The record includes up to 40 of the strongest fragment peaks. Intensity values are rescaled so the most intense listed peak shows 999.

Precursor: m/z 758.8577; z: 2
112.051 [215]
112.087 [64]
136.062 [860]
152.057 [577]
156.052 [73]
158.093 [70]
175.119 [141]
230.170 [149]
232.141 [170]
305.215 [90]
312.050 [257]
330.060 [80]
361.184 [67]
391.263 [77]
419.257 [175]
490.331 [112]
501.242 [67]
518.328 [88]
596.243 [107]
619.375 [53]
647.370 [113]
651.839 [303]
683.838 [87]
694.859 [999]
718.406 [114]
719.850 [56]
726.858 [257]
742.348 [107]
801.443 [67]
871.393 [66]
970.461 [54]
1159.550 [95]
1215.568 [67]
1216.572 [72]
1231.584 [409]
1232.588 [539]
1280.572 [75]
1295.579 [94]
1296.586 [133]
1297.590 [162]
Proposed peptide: [+304.2071]-NVEAM[+15.9949]SGM[+15.9949]EGR - 99%
Share of listed intensity explained: 23%; Backbone bonds with an ion: 7 of 10; From protein: Troponin I, slow skeletal muscle (TNNI1, P19237); Protein positions: 164-174; Organism: Homo sapiens
Peak assignments: y1 +R at 175.119 | y2 +G at 232.141 | y3 +E at 361.184 | b1 +[+304.2071]-N at 419.257 | b2 +V at 518.328 | b3 +E at 647.370 | b4 +A at 718.406 | y1-NH3 at 158.093 | y5-CH4SO at 501.242 | b5-CH4SO at 801.443 | a1 at 391.263 | a2 at 490.331 | a3 at 619.375 | prec-CH4SO++ at 726.858 | imm. R-NH3 at 112.087 | cleaved tag at 305.215

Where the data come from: The sample originates from Homo sapiens. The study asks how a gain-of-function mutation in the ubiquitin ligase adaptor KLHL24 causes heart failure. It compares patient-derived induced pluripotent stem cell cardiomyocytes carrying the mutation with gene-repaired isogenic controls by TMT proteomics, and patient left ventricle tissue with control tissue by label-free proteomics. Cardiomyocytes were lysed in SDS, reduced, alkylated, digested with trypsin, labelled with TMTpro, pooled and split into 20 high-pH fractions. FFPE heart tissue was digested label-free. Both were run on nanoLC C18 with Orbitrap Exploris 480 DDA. For digestion, trypsin was used. Instrument: Orbitrap Exploris 480; fragmentation: HCD.